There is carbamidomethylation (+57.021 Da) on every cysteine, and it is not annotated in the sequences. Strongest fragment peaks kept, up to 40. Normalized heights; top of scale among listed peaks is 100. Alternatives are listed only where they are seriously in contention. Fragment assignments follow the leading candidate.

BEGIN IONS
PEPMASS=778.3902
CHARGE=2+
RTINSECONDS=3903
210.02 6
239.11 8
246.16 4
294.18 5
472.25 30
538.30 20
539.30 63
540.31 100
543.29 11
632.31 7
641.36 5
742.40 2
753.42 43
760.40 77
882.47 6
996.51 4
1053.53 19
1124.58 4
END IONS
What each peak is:
y2 +AR: 246.16
y4 +PE: 472.25
y5 +A: 543.29
y7 +PI: 753.42
y8 +E: 882.47
y9 +N: 996.51
y10 +G: 1053.53
y11 +A: 1124.58
Interpretation: ISGSSAGNEPIAPEAR (99%)
PTMs: none
Calculated mass: 1554.7638 Da
Precursor mass error: +1.3 ppm
Explained intensity: 29%
Cleavages seen: 8 of 15
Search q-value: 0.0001
Protein: Glucans biosynthesis glucosyltransferase H (opgH, Q88D04)
Location: 230-245
Organism: Pseudomonas putida

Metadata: Species of origin: Pseudomonas putida KT2440. The protease used was trypsin. Instrument | LTQ Orbitrap XL.